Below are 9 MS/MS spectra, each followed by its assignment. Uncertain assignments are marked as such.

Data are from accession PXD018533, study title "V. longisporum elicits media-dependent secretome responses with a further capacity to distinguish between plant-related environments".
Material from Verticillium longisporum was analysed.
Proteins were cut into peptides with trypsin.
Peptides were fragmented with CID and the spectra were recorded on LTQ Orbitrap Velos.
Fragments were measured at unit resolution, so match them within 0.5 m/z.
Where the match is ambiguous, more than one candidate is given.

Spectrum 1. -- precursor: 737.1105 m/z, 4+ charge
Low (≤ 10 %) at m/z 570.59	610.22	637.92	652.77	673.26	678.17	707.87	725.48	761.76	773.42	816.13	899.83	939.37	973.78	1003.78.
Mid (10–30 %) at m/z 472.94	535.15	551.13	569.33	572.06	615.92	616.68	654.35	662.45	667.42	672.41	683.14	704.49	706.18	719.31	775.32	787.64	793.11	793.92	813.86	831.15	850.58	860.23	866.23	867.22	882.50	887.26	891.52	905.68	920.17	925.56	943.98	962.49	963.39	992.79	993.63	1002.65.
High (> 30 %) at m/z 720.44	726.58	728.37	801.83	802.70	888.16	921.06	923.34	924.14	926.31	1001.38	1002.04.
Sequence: AVIDAVDFLGVNEFPYYEN[Deamidated]DKGNNIK
Probability correct: 0.40
Also possible: AVIDAVDFLGVNEFPYYENDKGN[Deamidated]NIK 0.20; AVIDAVDFLGVNEFPYYENDKGNN[Deamidated]IK 0.20
Explained peaks (best match): 728.37 = y12^2 | 801.83 = y13^2 | 923.34 = y15^2 | 888.16 = y23^3 | 569.33 = b6 | 672.41 = b13^2 | 1001.38 = y17^2 or b10

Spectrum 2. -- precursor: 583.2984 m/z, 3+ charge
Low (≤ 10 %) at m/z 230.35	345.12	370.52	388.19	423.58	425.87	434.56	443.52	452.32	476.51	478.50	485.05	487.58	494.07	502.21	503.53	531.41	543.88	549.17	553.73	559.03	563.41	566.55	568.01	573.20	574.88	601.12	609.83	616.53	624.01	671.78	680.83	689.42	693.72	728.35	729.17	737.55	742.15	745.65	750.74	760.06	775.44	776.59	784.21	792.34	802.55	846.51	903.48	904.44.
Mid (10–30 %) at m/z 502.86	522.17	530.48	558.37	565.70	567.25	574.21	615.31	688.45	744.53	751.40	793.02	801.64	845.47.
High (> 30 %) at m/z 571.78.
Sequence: TKN[Deamidated]GQSASQTEINLQK
Probability correct: 0.85
Also possible: TKNGQ[Deamidated]SASQTEINLQK 0.10
Explained peaks (best match): 615.31 = y5 | 744.53 = y6 | 845.47 = y7 | 760.06 = y14^2 | 230.35 = b2 | 530.48 = b5 | 688.45 = b7 | 775.44 = b8 | 903.48 = b9 | 452.32 = b9^2 | 502.86 = b10^2 | 567.25 = b11^2 | 801.64 = b15^2 | 601.12 = y11-18^2 | 443.52 = b9-18^2 | 531.41 = b5+i | 689.42 = b7+i | 745.65 = y6+i | 776.59 = b8+i | 846.51 = y7+i | 904.44 = b9+i

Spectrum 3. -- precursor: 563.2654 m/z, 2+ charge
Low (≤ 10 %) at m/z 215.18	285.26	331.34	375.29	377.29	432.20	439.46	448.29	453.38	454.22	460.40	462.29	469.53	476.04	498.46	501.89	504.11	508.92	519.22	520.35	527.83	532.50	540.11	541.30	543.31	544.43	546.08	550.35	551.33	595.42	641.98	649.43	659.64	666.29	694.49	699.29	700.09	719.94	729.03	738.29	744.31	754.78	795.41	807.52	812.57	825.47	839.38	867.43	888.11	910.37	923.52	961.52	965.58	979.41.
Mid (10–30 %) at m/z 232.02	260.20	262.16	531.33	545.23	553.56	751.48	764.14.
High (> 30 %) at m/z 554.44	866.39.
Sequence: C[Carbamidomethyl]VN[Deamidated]GYAEAIK
Probability correct: 0.99
Also possible: n/a
Explained peaks: 331.34 = y3 | 460.40 = y4 | 531.33 = y5 | 694.49 = y6 | 751.48 = y7 | 965.58 = y9 | 375.29 = b3 | 432.20 = b4 | 595.42 = b5 | 666.29 = b6 | 795.41 = b7 | 979.41 = b9 | 961.52 = b9-18 | 232.02 = a2 | 260.20 = b2 or y2 | 866.39 = y8 or b8 | 554.44 = prec-18^2 | 532.50 = y5+i

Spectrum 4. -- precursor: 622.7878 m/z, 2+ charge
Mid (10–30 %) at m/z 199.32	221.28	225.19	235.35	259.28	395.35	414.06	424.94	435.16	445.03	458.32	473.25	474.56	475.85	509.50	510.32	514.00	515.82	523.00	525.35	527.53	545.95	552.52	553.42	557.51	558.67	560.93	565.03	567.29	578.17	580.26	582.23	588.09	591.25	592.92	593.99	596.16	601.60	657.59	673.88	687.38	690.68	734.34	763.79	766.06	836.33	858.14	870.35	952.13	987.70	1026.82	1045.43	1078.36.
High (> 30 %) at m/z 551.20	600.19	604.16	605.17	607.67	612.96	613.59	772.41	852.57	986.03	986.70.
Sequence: unknown

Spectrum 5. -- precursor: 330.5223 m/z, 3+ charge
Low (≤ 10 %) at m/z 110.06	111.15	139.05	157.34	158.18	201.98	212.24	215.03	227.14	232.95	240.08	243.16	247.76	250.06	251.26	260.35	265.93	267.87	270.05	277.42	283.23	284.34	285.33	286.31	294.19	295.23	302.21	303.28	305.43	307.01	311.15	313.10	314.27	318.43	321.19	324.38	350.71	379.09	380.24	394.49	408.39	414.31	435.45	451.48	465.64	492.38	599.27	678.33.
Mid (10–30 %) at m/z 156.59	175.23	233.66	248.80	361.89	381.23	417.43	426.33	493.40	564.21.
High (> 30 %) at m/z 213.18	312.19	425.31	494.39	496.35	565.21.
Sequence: VN[Ammonia-loss]ALIPSHR
Probability correct: 0.40
Also possible: RRHDLHR 0.20
Explained peaks (best match): 175.23 = y1 | 312.19 = y2 | 156.59 = y2^2 | 496.35 = y4 | 248.80 = y4^2 | 305.43 = y5^2 | 361.89 = y6^2 | 381.23 = b4 | 494.39 = b5 | 247.76 = b5^2 | 678.33 = b7 | 408.39 = b8^2 | 294.19 = y2-18 | 110.06 = immonium H

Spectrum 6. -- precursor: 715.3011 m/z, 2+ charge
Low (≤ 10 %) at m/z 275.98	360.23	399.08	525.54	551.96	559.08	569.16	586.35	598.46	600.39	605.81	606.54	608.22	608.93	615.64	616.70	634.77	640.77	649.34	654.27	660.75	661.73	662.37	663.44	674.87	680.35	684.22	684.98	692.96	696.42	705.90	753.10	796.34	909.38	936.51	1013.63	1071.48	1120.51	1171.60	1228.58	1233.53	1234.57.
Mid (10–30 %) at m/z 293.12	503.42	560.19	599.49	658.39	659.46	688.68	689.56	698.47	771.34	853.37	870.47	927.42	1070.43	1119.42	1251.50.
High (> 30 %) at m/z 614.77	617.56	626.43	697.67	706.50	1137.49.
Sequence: NSGTGC[Carbamidomethyl]GHVGPINC[Carbamidomethyl]
Probability correct: 0.99
Also possible: n/a
Explained peaks: 293.12 = y2 | 503.42 = y4 | 796.34 = y7 | 1013.63 = y9 | 1070.43 = y10 | 1171.60 = y11 | 586.35 = y11^2 | 1228.58 = y12 | 614.77 = y12^2 | 658.39 = y13^2 | 360.23 = b4 | 771.34 = b8 | 870.47 = b9 | 927.42 = b10 | 1137.49 = b12 | 1251.50 = b13 | 626.43 = b13^2 | 559.08 = b6-18 | 909.38 = b10-18 | 1119.42 = b12-18 | 1233.53 = b13-18 | 1234.57 = b13-17 | 560.19 = y5 or b6-17 | 853.37 = y8 or b9-17 | 706.50 = prec-18^2 | 1071.48 = y10+i

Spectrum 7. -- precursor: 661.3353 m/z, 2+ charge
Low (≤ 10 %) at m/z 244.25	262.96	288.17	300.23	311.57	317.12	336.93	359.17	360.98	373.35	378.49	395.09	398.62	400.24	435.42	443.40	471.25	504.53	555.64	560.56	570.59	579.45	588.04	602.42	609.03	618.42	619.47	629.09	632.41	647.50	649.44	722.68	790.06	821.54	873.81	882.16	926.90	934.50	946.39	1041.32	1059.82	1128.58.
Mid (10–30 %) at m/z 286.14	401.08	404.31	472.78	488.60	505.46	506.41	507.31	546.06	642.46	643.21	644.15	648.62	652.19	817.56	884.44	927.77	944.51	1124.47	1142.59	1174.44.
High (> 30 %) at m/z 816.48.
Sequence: FN[Deamidated]DQPTITVGTK
Probability correct: 0.98
Also possible: n/a
Explained peaks: 404.31 = y4 | 505.46 = y5 | 618.42 = y6 | 816.48 = y8 | 944.51 = y9 | 472.78 = y9^2 | 1059.82 = y10 | 1174.44 = y11 | 588.04 = y11^2 | 262.96 = b2 | 506.41 = b4 | 288.17 = y3-17 | 652.19 = prec-18^2 | 507.31 = b4+i

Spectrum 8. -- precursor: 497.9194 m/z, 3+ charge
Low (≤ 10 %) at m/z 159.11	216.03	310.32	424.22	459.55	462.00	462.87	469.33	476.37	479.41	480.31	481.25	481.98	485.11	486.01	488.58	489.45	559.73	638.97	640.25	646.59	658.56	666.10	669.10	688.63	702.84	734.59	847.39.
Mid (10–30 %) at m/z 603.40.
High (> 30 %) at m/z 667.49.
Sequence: SAGASSLAIN[Deamidated]THSFK
Probability correct: 0.95
Also possible: n/a
Explained peaks: 734.59 = y6 | 847.39 = y7 | 459.55 = y8^2 | 559.73 = y10^2 | 603.40 = y11^2 | 638.97 = y12^2 | 667.49 = y13^2 | 702.84 = y14^2 | 159.11 = b2 | 658.56 = y13-18^2

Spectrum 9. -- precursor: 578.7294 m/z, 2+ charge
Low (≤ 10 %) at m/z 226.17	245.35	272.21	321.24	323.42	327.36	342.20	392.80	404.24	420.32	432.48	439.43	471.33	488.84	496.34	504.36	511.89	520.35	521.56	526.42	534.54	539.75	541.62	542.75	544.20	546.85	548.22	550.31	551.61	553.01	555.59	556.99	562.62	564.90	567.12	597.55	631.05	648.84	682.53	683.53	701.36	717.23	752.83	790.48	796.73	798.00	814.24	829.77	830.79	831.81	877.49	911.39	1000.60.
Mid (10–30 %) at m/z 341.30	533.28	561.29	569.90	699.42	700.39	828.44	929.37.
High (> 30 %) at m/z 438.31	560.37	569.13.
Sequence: none found